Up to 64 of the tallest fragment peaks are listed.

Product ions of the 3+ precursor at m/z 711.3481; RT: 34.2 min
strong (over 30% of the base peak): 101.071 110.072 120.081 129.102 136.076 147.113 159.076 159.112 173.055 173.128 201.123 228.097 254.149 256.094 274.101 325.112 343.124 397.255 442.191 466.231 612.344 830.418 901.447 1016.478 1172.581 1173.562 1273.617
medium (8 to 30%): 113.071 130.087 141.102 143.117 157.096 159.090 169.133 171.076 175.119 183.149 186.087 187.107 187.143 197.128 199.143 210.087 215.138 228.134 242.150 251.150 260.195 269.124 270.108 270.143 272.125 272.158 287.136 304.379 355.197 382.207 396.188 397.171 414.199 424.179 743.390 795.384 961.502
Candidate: N[Deamidated]GTSVQGTLTGVDASMNTHLK (near certain, 98%)
Modifications: deamidation on N1 | Elemental formula: C87H146N26O34S | Monoisotopic mass: 2131.0215 Da | Precursor error: +0.4 ppm | Share of listed intensity explained: 52% | Bond coverage: 12 of 20 | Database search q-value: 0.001 | From protein: Small nuclear ribonucleoprotein Sm D1 (PCOR1329_LOCUS4903, A0ABN9PX75) | Protein positions: 21-41 | Neutral mass: 2131.022 Da | Order not shown by the fragments: N1-G2, S4-L9, G11-V12, N17-T18
Fragment ions: 101.071 imm. Q; 110.072 imm. H; 129.102 y1-H2O; 130.087 y1-NH3; 147.113 y1; 173.055 b2; 254.149 internal-GTL-H2O; 256.094 b3-H2O; 260.195 y2; 269.124 internal-QGT-H2O; 272.125 internal-GVD; 272.158 internal-GTL; 274.101 b3; 287.136 internal-QGT; 343.124 b4-H2O; 397.255 y3; 442.191 b5-H2O; 612.344 y5; 743.390 y6; 830.418 y7; 901.447 y8; 1016.478 y9; 1172.581 y11; 1273.617 y12

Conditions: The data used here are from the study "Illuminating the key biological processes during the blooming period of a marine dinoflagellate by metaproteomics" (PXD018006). The sample was obtained from Prorocentrum donghaiense. Experimental condition: material: cells (field phytoplankton); setting: coastal sea, dinoflagellate bloom area; extract: tryptic peptides, high-pH reversed-phase fraction. Digestion: trypsin. Fragmentation: HCD; instrument: Q Exactive HF.